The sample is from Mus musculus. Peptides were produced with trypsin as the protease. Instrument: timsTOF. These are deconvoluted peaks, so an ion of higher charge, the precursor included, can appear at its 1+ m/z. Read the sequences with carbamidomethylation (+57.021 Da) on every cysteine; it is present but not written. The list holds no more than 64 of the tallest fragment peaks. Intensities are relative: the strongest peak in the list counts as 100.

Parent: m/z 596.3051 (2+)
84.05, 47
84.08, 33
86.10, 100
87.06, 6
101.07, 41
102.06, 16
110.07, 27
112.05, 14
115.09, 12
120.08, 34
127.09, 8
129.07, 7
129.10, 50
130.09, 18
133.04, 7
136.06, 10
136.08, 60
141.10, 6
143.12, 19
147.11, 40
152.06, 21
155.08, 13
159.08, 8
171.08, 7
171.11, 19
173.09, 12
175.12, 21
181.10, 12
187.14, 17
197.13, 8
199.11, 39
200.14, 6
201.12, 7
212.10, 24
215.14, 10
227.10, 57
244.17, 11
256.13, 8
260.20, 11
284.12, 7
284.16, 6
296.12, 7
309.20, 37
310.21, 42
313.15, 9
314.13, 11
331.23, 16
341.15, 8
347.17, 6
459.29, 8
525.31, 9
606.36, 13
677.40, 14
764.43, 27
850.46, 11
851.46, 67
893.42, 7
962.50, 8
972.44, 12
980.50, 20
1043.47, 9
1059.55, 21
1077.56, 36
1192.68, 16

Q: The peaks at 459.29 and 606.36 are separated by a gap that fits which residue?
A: The residue mass of phenylalanine (F) is 147.07, which matches the gap of 147.07.

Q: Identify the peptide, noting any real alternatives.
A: GGPESSAFQALK
Reliability: firm, 99%

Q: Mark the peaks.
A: 84.05 (immonium E-H2O), 84.08 (immonium K-NH3), 86.10 (immonium L/I), 87.06 (a2), 101.07 (immonium Q), 102.06 (immonium E), 120.08 (immonium F), 129.10 (y1-H2O), 130.09 (y1-NH3), 147.11 (y1), 212.10 (b3), 260.20 (y2), 284.12 (int. GPE), 296.12 (int. PES-H2O), 313.15 (a4), 314.13 (int. PES), 331.23 (y3), 341.15 (b4), 347.17 (int. AFQ), 459.29 (y4), 606.36 (y5), 677.40 (y6), 764.43 (y7), 851.46 (y8), 962.50 (y9-H2O), 980.50 (y9), 1059.55 (y10-H2O), 1077.56 (y10)